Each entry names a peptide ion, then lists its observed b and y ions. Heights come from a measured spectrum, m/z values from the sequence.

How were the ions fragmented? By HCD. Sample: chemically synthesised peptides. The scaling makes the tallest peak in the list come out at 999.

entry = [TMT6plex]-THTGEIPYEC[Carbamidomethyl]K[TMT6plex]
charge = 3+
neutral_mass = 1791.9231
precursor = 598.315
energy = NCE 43
"m/e","intensity","Ion"
"234.642","210","b2²⁺"
"268.657","20","y2²⁺"
"285.166","290","b3²⁺"
"313.677","599","b4²⁺"
"331.218","300","b1"
"376.276","509","y1"
"378.198","739","b5²⁺"
"434.740","70","b6²⁺"
"463.236","40","y5²⁺"
"468.277","619","b2"
"536.306","839","y2"
"569.324","130","b3"
"626.346","340","b4"
"665.349","699","y3"
"755.389","999","b5"
"828.412","519","y4"
"868.473","110","b6"
"925.465","410","y5"
END

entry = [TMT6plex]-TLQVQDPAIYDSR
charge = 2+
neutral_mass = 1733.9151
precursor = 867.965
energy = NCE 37
"m/e","intensity","Ion"
"175.119","110","y1"
"262.151","769","y2"
"331.218","240","b1"
"377.178","30","y3"
"444.302","190","b2"
"540.241","40","y4"
"572.361","360","b3"
"653.325","20","y5"
"671.429","190","b4"
"724.362","10","y6"
"799.488","90","b5"
"821.415","999","y7"
"914.514","380","b6"
"936.442","20","y8"
"1011.567","10","b7"
"1064.501","30","y9"
"1082.604","60","b8"
"1163.569","30","y10"
"1195.688","20","b9"
"1291.628","20","y11"
"1404.712","30","y12"
"1473.779","20","b11"
END

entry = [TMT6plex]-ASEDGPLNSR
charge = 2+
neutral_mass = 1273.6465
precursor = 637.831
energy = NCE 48
"m/e","intensity","Ion"
"175.119","420","y1"
"262.151","180","y2"
"301.207","230","b1"
"376.194","60","y3"
"388.239","160","b2"
"489.278","130","y4"
"517.282","220","b3"
"586.331","60","y5"
"632.309","500","b4"
"643.352","999","y6"
"689.330","769","b5"
"758.379","40","y7"
"786.383","50","b6"
"974.454","30","y9"
END

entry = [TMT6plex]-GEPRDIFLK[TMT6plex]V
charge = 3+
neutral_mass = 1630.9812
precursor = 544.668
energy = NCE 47
"m/e","intensity","Ion"
"118.086","30","y1"
"287.192","340","b1"
"335.198","60","b4²⁺"
"392.711","280","b5²⁺"
"416.234","999","b2"
"449.253","60","b6²⁺"
"475.344","420","y2"
"513.287","40","b3"
"522.787","60","b7²⁺"
"579.329","30","b8²⁺"
"588.428","250","y3"
"608.884","160","y8²⁺"
"735.497","200","y4"
"784.415","50","b5"
"848.581","50","y5"
"963.608","60","y6"
END

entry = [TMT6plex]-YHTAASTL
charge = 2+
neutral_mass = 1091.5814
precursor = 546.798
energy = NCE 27
"m/e","intensity","Ion"
"132.102","40","y1"
"233.150","280","y2"
"320.182","80","y3"
"351.692","440","b4²⁺"
"387.211","999","b5²⁺"
"391.219","40","y4"
"393.234","20","b1"
"430.727","519","b6²⁺"
"481.251","210","b7²⁺"
"530.292","140","b2"
"631.340","80","b3"
"702.377","230","b4"
"773.414","350","b5"
"860.446","150","b6"
"961.494","20","b7"
END

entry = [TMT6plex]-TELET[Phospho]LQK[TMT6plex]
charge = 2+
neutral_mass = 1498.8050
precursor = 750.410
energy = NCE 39
"m/e","intensity","Ion"
"331.218","410","b1"
"376.276","999","y1"
"460.260","839","b2"
"504.334","430","y2"
"573.345","380","b3"
"617.418","430","y3"
"702.387","420","b4"
END

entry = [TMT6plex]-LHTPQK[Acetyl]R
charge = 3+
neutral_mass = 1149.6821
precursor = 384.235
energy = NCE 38
"m/e","intensity","Ion"
"175.119","380","y1"
"240.660","390","b2²⁺"
"285.672","400","y4²⁺"
"291.184","130","b3²⁺"
"343.254","969","b1"
"345.224","260","y2"
"403.740","30","b5²⁺"
"473.283","420","y3"
"480.313","440","b2"
"570.336","999","y4"
"671.383","70","y5"
END

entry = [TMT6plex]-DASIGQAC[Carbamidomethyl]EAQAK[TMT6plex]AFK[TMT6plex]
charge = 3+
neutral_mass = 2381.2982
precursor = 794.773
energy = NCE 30
"m/e","intensity","Ion"
"345.197","999","b1"
"376.276","695","y1"
"416.234","348","b2"
"476.323","130","y4²⁺"
"503.266","521","b3"
"511.842","174","y5²⁺"
"523.344","348","y2"
"575.871","130","y6²⁺"
"594.381","391","y3"
"611.390","217","y7²⁺"
"616.350","391","b4"
"673.372","174","b5"
"675.911","87","y8²⁺"
"755.926","87","y9²⁺"
"791.445","130","y10²⁺"
"801.430","348","b6"
"872.468","174","b7"
"883.985","130","y12²⁺"
"894.969","87","b13²⁺"
"951.639","130","y4"
"1022.676","130","y5"
"1032.498","87","b8"
"1161.541","87","b9"
"1221.772","43","y7"
END

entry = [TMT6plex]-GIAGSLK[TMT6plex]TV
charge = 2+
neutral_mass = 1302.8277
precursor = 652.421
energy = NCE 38
"m/e","intensity","Ion"
"219.134","20","y2"
"287.192","889","b1"
"400.276","989","b2"
"471.313","549","b3"
"528.334","270","b4"
"543.358","999","b7²⁺"
"576.392","460","y3"
"593.882","549","b8²⁺"
"615.366","460","b5"
"689.476","190","y4"
"728.450","290","b6"
"776.508","120","y5"
"833.529","400","y6"
"904.567","539","y7"
"1017.651","110","y8"
END

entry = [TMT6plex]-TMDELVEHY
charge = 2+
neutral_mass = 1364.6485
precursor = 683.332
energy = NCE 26
"m/e","intensity","Ion"
"319.140","390","y2"
"331.218","10","b1"
"448.183","140","y3"
"462.258","20","b2"
"547.251","40","y4"
"577.285","130","b3"
"592.795","569","b8²⁺"
"660.335","50","y5"
"706.328","160","b4"
"789.378","60","y6"
"819.412","350","b5"
"918.480","410","b6"
"1047.523","999","b7"
END

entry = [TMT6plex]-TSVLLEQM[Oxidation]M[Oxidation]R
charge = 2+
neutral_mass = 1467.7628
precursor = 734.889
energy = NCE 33
"m/e","intensity","Ion"
"175.119","589","y1"
"322.154","130","y2"
"331.218","679","b1"
"418.250","430","b2"
"517.318","729","b3"
"597.248","150","y4"
"630.402","999","b4"
"743.486","819","b5"
"839.375","90","y6"
"872.529","979","b6"
"952.459","80","y7"
"1000.588","390","b7"
"1138.559","50","y9"
END

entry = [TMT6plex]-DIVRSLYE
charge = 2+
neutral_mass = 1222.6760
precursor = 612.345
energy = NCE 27
"m/e","intensity","Ion"
"148.060","80","y1"
"311.124","360","y2"
"345.197","320","b1"
"357.229","270","b4²⁺"
"400.745","140","b5²⁺"
"457.287","230","b6²⁺"
"458.281","90","b2"
"538.819","999","b7²⁺"
"557.350","100","b3"
"667.341","50","y5"
"766.409","110","y6"
"879.493","270","y7"
"913.567","40","b6"
"1076.630","20","b7"
END